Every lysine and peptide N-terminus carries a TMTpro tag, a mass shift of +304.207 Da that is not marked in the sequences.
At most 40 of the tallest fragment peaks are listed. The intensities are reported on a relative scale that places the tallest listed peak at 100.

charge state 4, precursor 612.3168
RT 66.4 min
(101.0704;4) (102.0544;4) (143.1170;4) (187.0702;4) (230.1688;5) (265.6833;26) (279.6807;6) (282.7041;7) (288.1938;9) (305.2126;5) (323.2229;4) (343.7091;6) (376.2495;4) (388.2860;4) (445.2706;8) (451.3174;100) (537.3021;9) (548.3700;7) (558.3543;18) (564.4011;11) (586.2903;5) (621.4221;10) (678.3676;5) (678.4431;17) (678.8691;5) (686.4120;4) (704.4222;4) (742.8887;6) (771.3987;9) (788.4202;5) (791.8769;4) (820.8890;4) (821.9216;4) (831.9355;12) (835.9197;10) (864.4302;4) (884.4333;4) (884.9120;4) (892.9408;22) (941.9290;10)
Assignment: AS[+79.9663]LQSGSRPGQEGEGGLK (confidence 0.98)
Calculated mass: 2445.2510 Da
Intensity explained: 78%
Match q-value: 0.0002
Observed mass: 2445.238 Da
Order taken from the database: S2-Q4, G6-R8, P9-E12, G13-E14
Ions assigned: 451.3174 y1 | 892.9408 b16-H3PO4^2 | 558.3543 b3-H3PO4 | 678.4431 y4 | 831.9355 y14^2 | 564.4011 y2 | 621.4221 y3 | 941.9290 b16^2 | 835.9197 b14-H3PO4^2 | 537.3021 b8-H3PO4^2 | 771.3987 b13-H3PO4^2 | 445.2706 b2-H3PO4 | 282.7041 y2^2 | 742.8887 b12-H3PO4^2 | 678.8691 b11-H3PO4^2 isotope | 788.4202 y13^2 | 305.2126 intact tag | 678.3676 b11-H3PO4^2 | 586.2903 b8^2 | 686.4120 b4-H3PO4 | 864.4302 b15-H3PO4^2 | 101.0704 imm(Q) | 376.2495 b1 | 187.0702 internal EG | 884.9120 b14^2 | 791.8769 b12^2 | 102.0544 imm(E)

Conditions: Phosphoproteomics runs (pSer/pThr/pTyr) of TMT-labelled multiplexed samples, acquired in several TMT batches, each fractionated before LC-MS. Sample details: fraction: 5. The digest was prepared with trypsin. The fragmentation method was HCD.